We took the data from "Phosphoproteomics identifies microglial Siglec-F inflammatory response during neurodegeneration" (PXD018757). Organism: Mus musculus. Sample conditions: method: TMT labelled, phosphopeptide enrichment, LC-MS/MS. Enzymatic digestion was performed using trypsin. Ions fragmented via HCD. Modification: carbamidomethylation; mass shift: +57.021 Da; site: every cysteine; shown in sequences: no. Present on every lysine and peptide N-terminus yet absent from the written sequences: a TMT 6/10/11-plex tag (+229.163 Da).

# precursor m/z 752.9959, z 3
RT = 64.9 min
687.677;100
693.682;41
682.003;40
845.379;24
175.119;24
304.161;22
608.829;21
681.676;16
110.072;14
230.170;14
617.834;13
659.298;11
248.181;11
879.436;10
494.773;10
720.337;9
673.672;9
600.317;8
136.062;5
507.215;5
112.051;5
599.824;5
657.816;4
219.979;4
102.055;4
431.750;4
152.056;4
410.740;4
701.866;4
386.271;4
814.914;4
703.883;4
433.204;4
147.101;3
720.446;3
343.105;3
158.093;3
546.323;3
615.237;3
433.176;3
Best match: RGHGS[+79.9663]RGS[+79.9663]LDWPEEER
Probability: 90%
Competing matches: n/a
Chemical formula: C85[13C]4H140N29[15N]O35P2
Mass error: -0.8 ppm
Matched intensity: 30%
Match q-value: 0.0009
Source protein: Centrosomal protein of 170 kDa protein B (Cep170b, Q80U49)
Position in protein: 1025-1040
Taxon: Mus musculus
Observed mass: 2255.966 Da
Order taken from the database: G2-D10, P12-E13
Annotation:
102.055 Imm-E
110.072 Imm-H
158.093 y1-NH3
175.119 y1
230.170 intact tag
304.161 y2
386.271 b1
431.750 b6-H3PO4 2+
433.204 y3
657.816 b10-H3PO4 2+
659.298 y5
720.337 prec-H3PO4 3+
845.379 y6